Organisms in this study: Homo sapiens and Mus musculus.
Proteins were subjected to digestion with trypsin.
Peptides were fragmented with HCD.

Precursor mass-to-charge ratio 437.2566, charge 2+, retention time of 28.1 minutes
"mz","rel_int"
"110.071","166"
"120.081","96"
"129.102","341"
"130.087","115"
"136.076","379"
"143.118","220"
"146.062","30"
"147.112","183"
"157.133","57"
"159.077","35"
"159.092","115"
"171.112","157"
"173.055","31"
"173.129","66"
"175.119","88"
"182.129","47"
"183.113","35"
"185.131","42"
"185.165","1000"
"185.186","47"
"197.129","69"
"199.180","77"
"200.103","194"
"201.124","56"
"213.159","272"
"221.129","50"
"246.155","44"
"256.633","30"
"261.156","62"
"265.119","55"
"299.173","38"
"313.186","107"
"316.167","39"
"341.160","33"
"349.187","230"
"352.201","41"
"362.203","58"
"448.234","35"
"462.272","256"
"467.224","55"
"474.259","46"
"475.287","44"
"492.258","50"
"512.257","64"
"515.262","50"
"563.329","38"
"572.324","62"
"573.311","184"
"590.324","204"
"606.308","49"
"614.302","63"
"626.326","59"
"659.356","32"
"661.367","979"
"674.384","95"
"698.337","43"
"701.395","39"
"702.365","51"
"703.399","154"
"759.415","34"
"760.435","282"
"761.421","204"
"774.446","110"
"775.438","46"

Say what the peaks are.
y1	147.112
y2	261.156
y3	362.203
y4	475.287
y6	703.399
y6(2+)	352.201
b2	171.112
y1-H2O	129.102
y1-NH3	130.087
a2	143.118

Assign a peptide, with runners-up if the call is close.
VAIDLTNK (very strong, 99%)

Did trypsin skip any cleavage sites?
Missed sites: 0.

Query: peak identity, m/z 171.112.
At m/z 171.112 the ion is b2, which denotes the first 2 residues (VA), charge 1+.